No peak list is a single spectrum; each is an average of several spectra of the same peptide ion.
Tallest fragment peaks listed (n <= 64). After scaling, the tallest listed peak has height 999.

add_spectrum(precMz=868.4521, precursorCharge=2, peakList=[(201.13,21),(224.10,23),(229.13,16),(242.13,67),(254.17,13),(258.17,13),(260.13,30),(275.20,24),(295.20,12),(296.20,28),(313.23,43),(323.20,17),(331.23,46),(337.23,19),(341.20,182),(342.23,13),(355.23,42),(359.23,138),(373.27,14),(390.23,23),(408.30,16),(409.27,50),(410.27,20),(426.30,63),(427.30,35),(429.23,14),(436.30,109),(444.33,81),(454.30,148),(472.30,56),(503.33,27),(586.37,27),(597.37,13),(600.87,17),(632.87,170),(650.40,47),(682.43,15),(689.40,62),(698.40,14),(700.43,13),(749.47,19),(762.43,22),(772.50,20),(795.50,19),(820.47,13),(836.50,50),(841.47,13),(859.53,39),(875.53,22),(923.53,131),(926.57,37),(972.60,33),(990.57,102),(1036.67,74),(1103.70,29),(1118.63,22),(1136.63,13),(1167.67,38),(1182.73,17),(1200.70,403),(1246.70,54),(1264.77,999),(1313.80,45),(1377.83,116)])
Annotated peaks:
- y2, 275.20
- y3, 390.23
- y4, 503.33
- y5, 650.40
- y6, 749.47
- y7, 836.50
- y8, 923.53
- y9, 1036.67
- y10, 1167.67
- y11, 1264.77
- y11++, 632.87
- y12, 1377.83
- y12++, 689.40
- b3, 260.13
- b4, 359.23
- b5, 472.30
- b7, 700.43
- y11-H2O, 1246.70
- b3-H2O, 242.13
- b4-H2O, 341.20
- b5-H2O, 454.30
- b7-H2O, 682.43
- b8-H2O, 795.50
- a4, 331.23
- a5, 444.33
- parent-H2O++, 859.53
Matches:
  GTTVLPMLSSVM(+15.99)LDQK (confidence 99%)
Modifications: oxidation on M12; Molecular formula: C74H130N18O25S2; Theoretical neutral mass: 1734.8896 Da; Matched intensity: 65%; Bond coverage: 12 of 15; Protein: Cytochrome P450 2C23 (Cyp2c23, P24470); Order not shown by the fragments: G1-T3, Q15-K16

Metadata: Sample species: Rattus norvegicus. Fragmentation = CID. Fragment m/z values are accurate only to about 0.5.